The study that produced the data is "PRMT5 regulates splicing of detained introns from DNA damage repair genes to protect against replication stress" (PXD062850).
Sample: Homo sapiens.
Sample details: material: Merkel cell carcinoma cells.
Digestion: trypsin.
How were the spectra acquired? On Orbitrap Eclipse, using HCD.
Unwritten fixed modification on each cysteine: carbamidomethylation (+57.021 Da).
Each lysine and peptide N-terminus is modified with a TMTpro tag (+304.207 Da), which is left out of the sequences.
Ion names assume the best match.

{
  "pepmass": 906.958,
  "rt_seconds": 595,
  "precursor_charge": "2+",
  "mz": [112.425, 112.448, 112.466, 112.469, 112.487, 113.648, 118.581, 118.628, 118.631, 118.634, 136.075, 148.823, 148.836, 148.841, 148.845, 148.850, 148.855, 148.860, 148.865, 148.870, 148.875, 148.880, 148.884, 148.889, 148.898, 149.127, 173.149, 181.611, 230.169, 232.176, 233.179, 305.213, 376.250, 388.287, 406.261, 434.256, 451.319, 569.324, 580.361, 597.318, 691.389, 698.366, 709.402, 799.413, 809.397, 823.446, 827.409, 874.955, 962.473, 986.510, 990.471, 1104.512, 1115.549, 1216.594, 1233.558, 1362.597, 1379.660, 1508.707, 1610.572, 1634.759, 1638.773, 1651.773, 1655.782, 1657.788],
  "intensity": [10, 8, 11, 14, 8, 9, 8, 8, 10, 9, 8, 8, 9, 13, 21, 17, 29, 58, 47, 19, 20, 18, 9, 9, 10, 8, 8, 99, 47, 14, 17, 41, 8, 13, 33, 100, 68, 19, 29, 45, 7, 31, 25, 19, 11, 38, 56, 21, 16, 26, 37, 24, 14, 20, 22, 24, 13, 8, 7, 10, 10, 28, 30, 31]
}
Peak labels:
immonium Y: 136.075
intact tag: 305.213
a1: 406.261
b1: 434.256
y1: 451.319
a2: 569.324
y2: 580.361
b2: 597.318
y3-H2O: 691.389
b3: 698.366
y3: 709.402
a4: 799.413
b4-H2O: 809.397
y4: 823.446
b4: 827.409
a5: 962.473
y5: 986.510
b5: 990.471
b6: 1104.512
y6: 1115.549
y7: 1216.594
b7: 1233.558
b8: 1362.597
y8: 1379.660
Best hit: EYTEYNEEK
Confidence: 99%
Mods: only the fixed ones
Molecular formula: C68[13C]14H123N13[15N]4O28
Monoisotopic mass: 1811.9075 Da
Intensity explained: 50%
Bonds covered: 8 of 8
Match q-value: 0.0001
Organism: Homo sapiens
Observed mass: 1811.901 Da
Residues whose order the peaks leave open: none